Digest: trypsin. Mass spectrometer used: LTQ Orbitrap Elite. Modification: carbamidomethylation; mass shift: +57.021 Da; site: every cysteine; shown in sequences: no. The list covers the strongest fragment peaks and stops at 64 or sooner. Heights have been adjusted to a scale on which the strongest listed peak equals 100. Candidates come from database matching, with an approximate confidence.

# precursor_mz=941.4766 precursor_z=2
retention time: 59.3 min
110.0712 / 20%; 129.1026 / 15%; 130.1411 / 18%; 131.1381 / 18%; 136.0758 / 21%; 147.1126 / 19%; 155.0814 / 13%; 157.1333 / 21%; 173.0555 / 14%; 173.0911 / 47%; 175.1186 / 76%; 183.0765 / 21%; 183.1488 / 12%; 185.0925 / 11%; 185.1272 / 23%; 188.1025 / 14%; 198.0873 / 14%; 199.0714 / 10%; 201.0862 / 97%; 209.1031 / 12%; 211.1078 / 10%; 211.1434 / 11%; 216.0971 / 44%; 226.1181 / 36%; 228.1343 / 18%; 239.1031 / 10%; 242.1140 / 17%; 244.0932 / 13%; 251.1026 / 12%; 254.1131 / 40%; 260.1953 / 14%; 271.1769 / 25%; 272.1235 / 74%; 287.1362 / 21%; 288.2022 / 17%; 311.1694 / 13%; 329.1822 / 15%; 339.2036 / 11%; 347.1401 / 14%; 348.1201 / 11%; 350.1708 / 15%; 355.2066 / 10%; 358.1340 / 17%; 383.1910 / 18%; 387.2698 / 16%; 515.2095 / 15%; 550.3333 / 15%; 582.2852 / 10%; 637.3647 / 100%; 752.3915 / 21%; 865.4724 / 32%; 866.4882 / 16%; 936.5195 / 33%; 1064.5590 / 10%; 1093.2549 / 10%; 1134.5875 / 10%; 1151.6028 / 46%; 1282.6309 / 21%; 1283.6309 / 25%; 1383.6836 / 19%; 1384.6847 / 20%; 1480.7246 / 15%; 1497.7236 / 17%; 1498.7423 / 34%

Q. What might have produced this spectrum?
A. QSALDTMAQALDSYVIR (0.99)

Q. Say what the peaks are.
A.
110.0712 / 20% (?); 129.1026 / 15% (?); 130.1411 / 18% (?); 131.1381 / 18% (?); 136.0758 / 21% (immonium Y); 147.1126 / 19% (?); 155.0814 / 13% (?); 157.1333 / 21% (?); 173.0555 / 14% (?); 173.0911 / 47% (?); 175.1186 / 76% (y1); 183.0765 / 21% (?); 183.1488 / 12% (?); 185.0925 / 11% (?); 185.1272 / 23% (?); 188.1025 / 14% (a2); 198.0873 / 14% (b2-H2O); 199.0714 / 10% (b2-NH3); 201.0862 / 97% (?); 209.1031 / 12% (?); 211.1078 / 10% (?); 211.1434 / 11% (?); 216.0971 / 44% (b2); 226.1181 / 36% (?); 228.1343 / 18% (?); 239.1031 / 10% (?); 242.1140 / 17% (?); 244.0932 / 13% (?); 251.1026 / 12% (?); 254.1131 / 40% (?); 260.1953 / 14% (?); 271.1769 / 25% (y2-NH3); 272.1235 / 74% (?); 287.1362 / 21% (b3); 288.2022 / 17% (y2); 311.1694 / 13% (?); 329.1822 / 15% (?); 339.2036 / 11% (?); 347.1401 / 14% (?); 348.1201 / 11% (internal DTM); 350.1708 / 15% (internal SYV); 355.2066 / 10% (?); 358.1340 / 17% (?); 383.1910 / 18% (b4-NH3); 387.2698 / 16% (y3); 515.2095 / 15% (?); 550.3333 / 15% (y4); 582.2852 / 10% (?); 637.3647 / 100% (y5); 752.3915 / 21% (y6); 865.4724 / 32% (y7); 866.4882 / 16% (?); 936.5195 / 33% (y8); 1064.5590 / 10% (?); 1093.2549 / 10% (?); 1134.5875 / 10% (?); 1151.6028 / 46% (?); 1282.6309 / 21% (?); 1283.6309 / 25% (?); 1383.6836 / 19% (?); 1384.6847 / 20% (?); 1480.7246 / 15% (?); 1497.7236 / 17% (?); 1498.7423 / 34% (?)

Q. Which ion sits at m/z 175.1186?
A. The peak at m/z 175.1186 comes from y1, that is, the last residue (R), charge 1+.

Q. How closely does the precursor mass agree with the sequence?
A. The m/z calculates to 941.4724, so the error is +4.5 ppm.

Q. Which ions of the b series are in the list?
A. b2 and b3.

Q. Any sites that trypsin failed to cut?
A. None were missed.